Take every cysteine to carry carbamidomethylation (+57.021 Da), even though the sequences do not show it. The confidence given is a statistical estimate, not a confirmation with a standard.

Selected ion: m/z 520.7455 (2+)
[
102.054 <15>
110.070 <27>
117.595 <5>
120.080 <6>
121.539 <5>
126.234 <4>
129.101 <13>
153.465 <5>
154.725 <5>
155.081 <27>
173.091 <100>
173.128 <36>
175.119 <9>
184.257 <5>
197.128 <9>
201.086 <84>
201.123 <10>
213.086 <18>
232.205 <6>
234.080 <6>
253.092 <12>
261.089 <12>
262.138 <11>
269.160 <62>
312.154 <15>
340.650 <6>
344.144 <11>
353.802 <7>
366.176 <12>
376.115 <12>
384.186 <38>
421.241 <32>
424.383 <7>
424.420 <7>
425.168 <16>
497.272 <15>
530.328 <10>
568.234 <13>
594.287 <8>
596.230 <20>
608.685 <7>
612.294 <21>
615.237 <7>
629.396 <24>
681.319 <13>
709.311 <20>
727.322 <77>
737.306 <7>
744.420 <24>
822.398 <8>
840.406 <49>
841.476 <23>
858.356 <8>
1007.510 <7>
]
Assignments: 269.16: y2, 384.19: y3, 497.27: y4, 612.29: y5, 727.32: y6, 840.41: y7, 201.09: b2, 366.18: y3-H2O, 594.29: y5-H2O, 709.31: y6-H2O, 822.40: y7-H2O, 173.09: a2, 253.09: internal DH, 344.14: internal IDD, 102.05: E immonium, 110.07: H immonium
Ranked matches: {"AEIDDIDHL": "99%"}
Calculated monoisotopic mass: 1039.4822 Da | Precursor error: -5.5 ppm | Share of listed intensity explained: 55% | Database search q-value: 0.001 | Organism: Flavobacterium johnsoniae | Neutral mass: 1039.476 Da | Termini: one end was not made by the enzyme

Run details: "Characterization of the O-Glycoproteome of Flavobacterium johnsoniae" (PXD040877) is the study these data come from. The sample was taken from Flavobacterium johnsoniae UW101. Recorded for this sample: strain: UW101; material: soluble fraction; extract: SDS-PAGE gel bands, trypsin digest. Cleavage enzyme: trypsin. MS instrument: Orbitrap Fusion Lumos.